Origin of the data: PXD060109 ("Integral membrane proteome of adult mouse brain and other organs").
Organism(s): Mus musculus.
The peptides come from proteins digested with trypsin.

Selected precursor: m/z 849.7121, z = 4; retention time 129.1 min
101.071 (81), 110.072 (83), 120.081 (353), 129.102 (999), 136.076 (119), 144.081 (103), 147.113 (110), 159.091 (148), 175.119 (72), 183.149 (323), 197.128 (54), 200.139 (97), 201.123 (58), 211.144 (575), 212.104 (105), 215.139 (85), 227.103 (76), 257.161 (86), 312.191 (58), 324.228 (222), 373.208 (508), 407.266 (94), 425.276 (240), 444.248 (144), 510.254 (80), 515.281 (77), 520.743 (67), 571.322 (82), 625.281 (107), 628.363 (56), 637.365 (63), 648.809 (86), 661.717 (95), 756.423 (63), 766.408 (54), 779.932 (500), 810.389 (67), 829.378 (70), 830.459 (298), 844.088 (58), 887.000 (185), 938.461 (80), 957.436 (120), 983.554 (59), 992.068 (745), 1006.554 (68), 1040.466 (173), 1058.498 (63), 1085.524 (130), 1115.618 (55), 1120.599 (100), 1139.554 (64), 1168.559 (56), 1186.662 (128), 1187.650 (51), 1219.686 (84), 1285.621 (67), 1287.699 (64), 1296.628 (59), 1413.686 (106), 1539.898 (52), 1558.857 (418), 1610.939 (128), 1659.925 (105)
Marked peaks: 147.113 y1, 373.208 y3, 444.248 y4, 515.281 y5, 628.363 y6, 756.423 y7, 1006.554 y9, 1120.599 y10, 1219.686 y11, 1558.857 y14, 779.932 y14++, 1659.925 y15, 830.459 y15++, 887.000 y16++, 992.068 y18++, 661.717 y18+++, 257.161 b3, 637.365 b7, 766.408 b8, 938.461 b10, 1085.524 b11, 1413.686 b14, 129.102 y1-H2O, 983.554 y18-NH3++, 120.081 b3-H2O++, 1296.628 b13-H2O, 648.809 b13-H2O++, 101.071 a2, 183.149 int(PL-CO), 197.128 int(VP), 200.139 int(AK), 201.123 int(TV), 211.144 int(PL), 215.139 int(IT), 227.103 int(PE), 312.191 int(ITP), 324.228 int(PLI), 425.276 int(PLIT), 510.254 int(PPSVE), 625.281 int(PPSVED), 110.072 immonium H
Peptide call: GAKPPSVEDGFQTVPLITPLEVNHLQLAAPEK (0.99)
Error: +1.7 ppm | Share of listed intensity explained: 79% | Source protein: Neuronal vesicle trafficking-associated protein 2 (Nsg2, P47759) | Protein's organism: Mus musculus | Stretches of unproven order: G1-K3, P4-V7, D9-G10, Q12-V14, P15-L16, P19-E21, H24-L25, P30-E31